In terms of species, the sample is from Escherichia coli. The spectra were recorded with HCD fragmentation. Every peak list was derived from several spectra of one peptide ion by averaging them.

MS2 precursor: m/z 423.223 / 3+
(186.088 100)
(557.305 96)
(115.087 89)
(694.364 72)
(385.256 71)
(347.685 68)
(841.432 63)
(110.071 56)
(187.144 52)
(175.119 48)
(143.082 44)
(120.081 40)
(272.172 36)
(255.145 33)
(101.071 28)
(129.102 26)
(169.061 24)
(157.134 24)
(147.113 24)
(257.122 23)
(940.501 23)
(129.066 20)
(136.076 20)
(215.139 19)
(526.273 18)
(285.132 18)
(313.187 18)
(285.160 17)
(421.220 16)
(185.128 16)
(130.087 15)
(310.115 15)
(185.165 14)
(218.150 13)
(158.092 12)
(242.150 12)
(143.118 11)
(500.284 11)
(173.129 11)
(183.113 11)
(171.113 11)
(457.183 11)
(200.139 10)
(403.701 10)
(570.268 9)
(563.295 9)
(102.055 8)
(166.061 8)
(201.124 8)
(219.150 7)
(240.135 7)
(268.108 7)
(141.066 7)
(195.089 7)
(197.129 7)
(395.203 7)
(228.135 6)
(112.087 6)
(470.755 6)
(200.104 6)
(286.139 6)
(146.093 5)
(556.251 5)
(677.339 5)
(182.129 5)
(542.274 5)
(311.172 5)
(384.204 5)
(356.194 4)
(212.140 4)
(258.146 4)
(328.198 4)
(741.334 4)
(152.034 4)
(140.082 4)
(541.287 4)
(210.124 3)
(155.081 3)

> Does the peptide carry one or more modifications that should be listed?
No, none.

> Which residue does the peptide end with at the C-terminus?
R = arginine.

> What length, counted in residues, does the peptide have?
Number of residues: 12.

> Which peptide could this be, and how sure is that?
1. AAGQVFHGDIPR	0.99

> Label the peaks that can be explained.
101.071 is imm(Q), 110.071 is imm(H), 112.087 is imm(R-NH3), 115.087 is a2, 120.081 is imm(F), 129.066 is internal-AG, 143.082 is b2, 158.092 is y1-NH3, 175.119 is y1, 186.088 is internal-GQ, 195.089 is internal-HG, 200.104 is b3, 200.139 is internal-QV-CO, 228.135 is internal-QV, 255.145 is y2-NH3, 257.122 is internal-AGQ, 272.172 is y2, 285.132 is internal-FH, 285.160 is internal-GQV, 286.139 is internal-GDI, 310.115 is internal-HGD, 347.685 is y6++, 356.194 is internal-AGQV, 384.204 is internal-VFH, 385.256 is y3, 421.220 is y7++, 457.183 is internal-FHGD, 470.755 is y8++, 500.284 is y4, 526.273 is y9-NH3++, 557.305 is y5, 563.295 is y10++, 677.339 is y6-NH3, 694.364 is y6, 841.432 is y7, 940.501 is y8

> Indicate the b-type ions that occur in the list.
b2 and b3.